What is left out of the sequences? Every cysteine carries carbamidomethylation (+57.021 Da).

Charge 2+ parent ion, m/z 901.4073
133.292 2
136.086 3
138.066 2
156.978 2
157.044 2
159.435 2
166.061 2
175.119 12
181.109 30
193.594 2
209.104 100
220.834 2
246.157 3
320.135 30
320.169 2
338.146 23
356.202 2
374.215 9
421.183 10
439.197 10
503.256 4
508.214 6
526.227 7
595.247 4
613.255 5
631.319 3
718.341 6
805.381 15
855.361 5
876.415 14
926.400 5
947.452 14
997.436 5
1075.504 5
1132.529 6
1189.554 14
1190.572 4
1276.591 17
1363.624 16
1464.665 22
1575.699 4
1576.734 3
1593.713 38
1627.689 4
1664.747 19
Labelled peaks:
175.119  y1
181.109  a2
209.104  b2
246.157  y2
320.135  b3-H2O
338.146  b3
356.202  y3-H2O
374.215  y3
421.183  b4-H2O
439.197  b4
503.256  y4
508.214  b5-H2O
526.227  b5
595.247  b6-H2O
613.255  b6
631.319  y5
718.341  y6
805.381  y7
855.361  b9
876.415  y8
926.400  b10
947.452  y9
997.436  b11
1075.504  y10
1132.529  y11
1189.554  y12
1276.591  y13
1363.624  y14
1464.665  y15
1575.699  y16-H2O
1593.713  y16
1627.689  b17
1664.747  y17
Rank 1: HAETSSGGQAASSQEQAR, probability 99%
Chemical formula: C69H112N26O31; Calculated mass: 1800.7987 Da; Mass error: +0.8 ppm; Explained intensity: 95%; Bonds covered: 17 of 17; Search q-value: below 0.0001; Organism: Homo sapiens

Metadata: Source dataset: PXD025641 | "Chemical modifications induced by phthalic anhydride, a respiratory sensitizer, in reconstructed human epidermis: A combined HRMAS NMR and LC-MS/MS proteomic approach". The sample was taken from Homo sapiens. Experimental condition: material: reconstructed human epidermis; treatment: phthalic anhydride (13C). The digest was prepared with trypsin. Measured on Q Exactive HF.